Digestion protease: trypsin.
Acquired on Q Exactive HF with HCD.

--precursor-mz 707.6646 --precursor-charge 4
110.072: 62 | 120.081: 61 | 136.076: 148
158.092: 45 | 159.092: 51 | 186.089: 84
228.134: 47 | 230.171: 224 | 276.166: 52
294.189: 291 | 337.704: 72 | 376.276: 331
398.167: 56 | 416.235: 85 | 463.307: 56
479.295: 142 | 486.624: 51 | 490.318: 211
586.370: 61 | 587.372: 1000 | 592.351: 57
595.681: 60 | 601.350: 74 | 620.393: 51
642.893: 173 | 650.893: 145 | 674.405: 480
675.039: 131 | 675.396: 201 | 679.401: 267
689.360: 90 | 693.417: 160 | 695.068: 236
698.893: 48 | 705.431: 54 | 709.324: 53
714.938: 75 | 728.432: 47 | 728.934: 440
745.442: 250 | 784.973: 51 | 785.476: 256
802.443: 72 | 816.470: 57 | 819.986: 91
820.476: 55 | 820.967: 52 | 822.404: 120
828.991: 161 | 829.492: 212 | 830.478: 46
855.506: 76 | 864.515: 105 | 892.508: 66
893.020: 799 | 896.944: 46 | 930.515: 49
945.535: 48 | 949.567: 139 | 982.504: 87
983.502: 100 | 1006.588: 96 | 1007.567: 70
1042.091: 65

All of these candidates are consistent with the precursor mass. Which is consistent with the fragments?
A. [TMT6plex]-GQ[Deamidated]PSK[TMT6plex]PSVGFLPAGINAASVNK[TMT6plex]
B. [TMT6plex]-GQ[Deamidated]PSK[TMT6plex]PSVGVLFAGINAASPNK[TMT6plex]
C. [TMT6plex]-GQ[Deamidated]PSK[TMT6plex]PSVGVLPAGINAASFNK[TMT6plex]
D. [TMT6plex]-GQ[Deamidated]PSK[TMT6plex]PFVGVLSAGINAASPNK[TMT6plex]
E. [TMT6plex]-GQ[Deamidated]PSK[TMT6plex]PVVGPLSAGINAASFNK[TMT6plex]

D fits best.

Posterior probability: 0.98
Assigned peaks: y1 (376.276), y2 (490.318), y3 (587.372), y3++ (294.189), y4 (674.405), y4++ (337.704), y5 (745.442), y6 (816.470), y7 (930.515), b2 (416.235), b5++ (479.295), b7++ (601.350), b8++ (650.893), b9++ (679.401), b10++ (728.934), b11++ (785.476), b12++ (828.991), b13++ (864.515), b14++ (893.020), b15++ (949.567), b16++ (1006.588), b17++ (1042.091), b7-H2O++ (592.351), b12-H2O++ (819.986), b12-NH3++ (820.476), b13-H2O++ (855.506), internal NA-CO (158.092), internal NA (186.089), internal IN (228.134), Imm-F (120.081), cleaved tag (230.171), b12++ isotope (829.492)